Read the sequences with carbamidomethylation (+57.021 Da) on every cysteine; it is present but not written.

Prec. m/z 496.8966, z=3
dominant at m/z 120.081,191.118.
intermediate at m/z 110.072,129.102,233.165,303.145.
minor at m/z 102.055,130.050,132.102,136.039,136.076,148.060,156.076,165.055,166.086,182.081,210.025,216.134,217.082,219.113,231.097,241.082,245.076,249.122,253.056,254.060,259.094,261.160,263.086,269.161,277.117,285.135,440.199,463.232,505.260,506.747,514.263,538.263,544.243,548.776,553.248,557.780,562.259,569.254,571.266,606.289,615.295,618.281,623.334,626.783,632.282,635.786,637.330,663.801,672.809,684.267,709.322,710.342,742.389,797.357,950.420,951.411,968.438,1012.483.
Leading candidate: AFEESKIDEHHF
Conf.: very high
Could also be: none in contention
Modified residues: none
Molecular formula: C67H93N17O22
Calculated monoisotopic mass: 1487.6681 Da
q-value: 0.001
Neutral mass: 1487.668 Da
Residues whose order the peaks leave open: D8-E9
Peak assignments:
166.086 → y1
303.145 → y2
440.199 → y3
684.267 → y5
797.357 → y6
463.232 → y7(2+)
1012.483 → y8
506.747 → y8(2+)
571.266 → y9(2+)
635.786 → y10(2+)
709.322 → y11(2+)
219.113 → b2
285.135 → y2-H2O
562.259 → y9-H2O(2+)
626.783 → y10-H2O(2+)
191.118 → a2
216.134 → int. SK
217.082 → int. ES
231.097 → int. EE-CO
241.082 → int. EE-H2O
245.076 → int. DE
249.122 → int. FE-CO
259.094 → int. EE
277.117 → int. FE
102.055 → imm(E)
110.072 → imm(H)
120.081 → imm(F)

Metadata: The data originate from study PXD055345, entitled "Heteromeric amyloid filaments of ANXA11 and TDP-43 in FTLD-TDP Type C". Sample source (organism): Homo sapiens. Sarkosyl-insoluble filaments, HFIP disassembly, urea, reduction/alkylation, chymotrypsin digestion, STAGE-tip fractionation (5-60% MeCN), nanoLC C18, Q Exactive Plus, DDA top15. Sample conditions: material: prefrontal cortex, sarkosyl-insoluble filament extract; clinical group: FTLD-TDP type C; extract: sarkosyl-insoluble, chymotrypsin digest; fraction: 1. enzyme=chymotrypsin. Fragmentation by HCD; spectra measured on Q Exactive Plus.